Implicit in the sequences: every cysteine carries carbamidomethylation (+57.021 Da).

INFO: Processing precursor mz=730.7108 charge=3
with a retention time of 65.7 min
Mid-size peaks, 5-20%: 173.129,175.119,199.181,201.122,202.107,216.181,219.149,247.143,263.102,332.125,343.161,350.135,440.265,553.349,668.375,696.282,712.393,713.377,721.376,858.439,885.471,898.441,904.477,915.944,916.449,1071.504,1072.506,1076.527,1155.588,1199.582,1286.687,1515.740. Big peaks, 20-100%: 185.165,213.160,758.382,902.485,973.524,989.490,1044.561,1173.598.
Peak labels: 173.129 int. SI-28; 185.165 a2; 201.122 int. SI; 213.160 b2; 219.149 int. VF-28; 247.143 int. VF; 263.102 int. FD; 332.125 int. FDS-18; 343.161 int. IDN; 350.135 int. FDS; 440.265 y4; 553.349 y5; 668.375 y6; 758.382 y14^2; 858.439 y16^2; 902.485 y8; 915.944 y17^2; 916.449 y17^2 iso1; 973.524 y9; 989.490 y18^2; 1044.561 y10; 1155.588 y11-18; 1173.598 y11; 1286.687 y12; 1515.740 y14
Peptide matches:
  IVFDSIDNLEAAPHDIGHVK	0.99
Mods: none
Formula: C98H152N26O31
Theoretical neutral mass: 2189.1117 Da
Intensity explained: 77%
Protein: N-acetyl-D-glucosamine kinase (Nagk, Q9QZ08)
Organism: Mus musculus
Precursor neutral mass: 2189.111 Da
Order not fixed by the main ion series: I1-V2, S5-I6, D7-N8, P13-H14, G17-K20

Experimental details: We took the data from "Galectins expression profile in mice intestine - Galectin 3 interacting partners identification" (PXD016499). In terms of species, the sample is from Mus musculus. Digested with trypsin. The experiment used HCD for fragmentation.